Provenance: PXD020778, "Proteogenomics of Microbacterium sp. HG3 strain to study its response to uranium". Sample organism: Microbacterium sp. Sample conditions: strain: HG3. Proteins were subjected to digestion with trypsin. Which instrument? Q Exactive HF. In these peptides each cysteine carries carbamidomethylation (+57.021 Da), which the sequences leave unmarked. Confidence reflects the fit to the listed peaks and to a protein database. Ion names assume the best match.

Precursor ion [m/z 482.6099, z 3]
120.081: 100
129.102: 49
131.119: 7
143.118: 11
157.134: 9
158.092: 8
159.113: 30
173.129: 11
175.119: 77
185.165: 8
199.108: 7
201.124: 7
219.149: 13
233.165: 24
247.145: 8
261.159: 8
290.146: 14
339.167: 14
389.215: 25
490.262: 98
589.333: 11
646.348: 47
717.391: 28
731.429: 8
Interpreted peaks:
y1 +R 175.119
y2 +D 290.146
y4 +TV 490.262
y5 +V 589.333
y6 +G 646.348
y7 +A 717.391
b2 +FI 261.159
b3 +Q 389.215
y1-NH3 158.092
a2 233.165
int VT-CO 173.129
int VT 201.124
Imm-F 120.081
First choice: FIQGLGLAGVTVDR
Probability correct: 0.99
Mods: none; Chemical formula: C65H108N18O19; Calculated monoisotopic mass: 1444.8038 Da; Matched intensity: 74%; Bonds covered: 8 of 13; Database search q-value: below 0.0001; Protein match: 50S ribosomal protein L20 (rplT, A0ACD4B9R3); Residues: 79-92; Stretches of unproven order: F1-I2, G4-L7, T11-V12